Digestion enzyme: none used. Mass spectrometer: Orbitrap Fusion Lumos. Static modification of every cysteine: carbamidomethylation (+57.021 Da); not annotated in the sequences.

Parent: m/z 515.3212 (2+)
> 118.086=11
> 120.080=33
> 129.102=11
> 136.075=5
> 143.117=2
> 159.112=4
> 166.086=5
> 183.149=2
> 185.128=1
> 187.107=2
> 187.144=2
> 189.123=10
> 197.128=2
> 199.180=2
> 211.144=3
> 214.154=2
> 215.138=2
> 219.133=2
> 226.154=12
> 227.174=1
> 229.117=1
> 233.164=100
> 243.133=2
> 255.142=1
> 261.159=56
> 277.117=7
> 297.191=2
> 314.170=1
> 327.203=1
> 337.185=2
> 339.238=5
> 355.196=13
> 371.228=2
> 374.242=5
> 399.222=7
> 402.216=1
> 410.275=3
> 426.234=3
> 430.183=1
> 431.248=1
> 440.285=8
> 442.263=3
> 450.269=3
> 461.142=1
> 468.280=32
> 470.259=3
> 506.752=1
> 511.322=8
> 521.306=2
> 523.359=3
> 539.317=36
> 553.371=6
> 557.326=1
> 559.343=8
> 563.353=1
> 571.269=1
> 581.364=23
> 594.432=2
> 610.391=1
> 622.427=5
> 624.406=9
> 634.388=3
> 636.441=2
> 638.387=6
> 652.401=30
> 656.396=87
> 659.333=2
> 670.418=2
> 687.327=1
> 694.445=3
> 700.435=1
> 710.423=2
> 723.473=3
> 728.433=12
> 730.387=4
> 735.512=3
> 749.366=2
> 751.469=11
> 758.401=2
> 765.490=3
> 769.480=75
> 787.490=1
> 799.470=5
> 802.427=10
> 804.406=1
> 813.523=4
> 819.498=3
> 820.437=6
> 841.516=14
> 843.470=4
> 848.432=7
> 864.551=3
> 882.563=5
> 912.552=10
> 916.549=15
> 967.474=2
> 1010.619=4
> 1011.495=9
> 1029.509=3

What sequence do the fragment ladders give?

For precursor m/z 515.3212 and charge 2+: neutral mass 1028.628 Da.

y series from the C-terminal end, starting value H2O + H+ (19.018):
y1 118.086: +99.068 = V
y2 189.123: +71.037 = A
y4 431.248: +242.125 = tentatively E + L/I, or K + N, order unknown
y5 559.343: +128.095 = K
y6 656.396: +97.053 = P
y7 769.480: +113.084 = L/I
y8 882.563: +113.083 = L/I
Mass difference, last y ion to MH+: 147.07 = F

Here is the b series, read from the N-terminus and starting from a proton (1.007):
b2 261.159: +260.152 = tentatively F + L/I, order unknown
b3 374.242: +113.083 = L/I
b 728.433: +354.191 = an open gap
b 841.516: +113.083 = L/I
b 912.552: +71.036 = A
Gap from the last b ion to MH+ - H2O: 99.07 = V

Between the cleavages of b 728.433 and y 431.248, by the precursor mass: 129.04 = E

The match is FILPKEIAV (calculated mass 1028.627 Da). Telling L from I takes more than these masses.

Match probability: 0.99
Peak identities:
ion	m/z
y(1)	118.086
F immonium	120.080
internal LP-CO	183.149
internal IA	185.128
y(2)	189.123
internal IL-CO	199.180
internal LP	211.144
internal EI-CO	215.138
internal PK	226.154
internal IL	227.174
a(2)	233.164
internal EI	243.133
b(2)	261.159
internal EIA	314.170
internal PKE-H2O	337.185
internal LPK	339.238
internal PKE	355.196
internal KEI	371.228
b(3)	374.242
y(4)	431.248
internal KEIA	442.263
internal LPKE	468.280
internal PKEIA	539.317
y(5)	559.343
y(6)-H2O	638.387
y(6)	656.396
a(6)	700.435
b(6)-H2O	710.423
b(6)	728.433
y(7)-H2O	751.469
y(7)	769.480
a(7)	813.523
b(7)	841.516
y(8)-H2O	864.551
y(8)	882.563
b(8)	912.552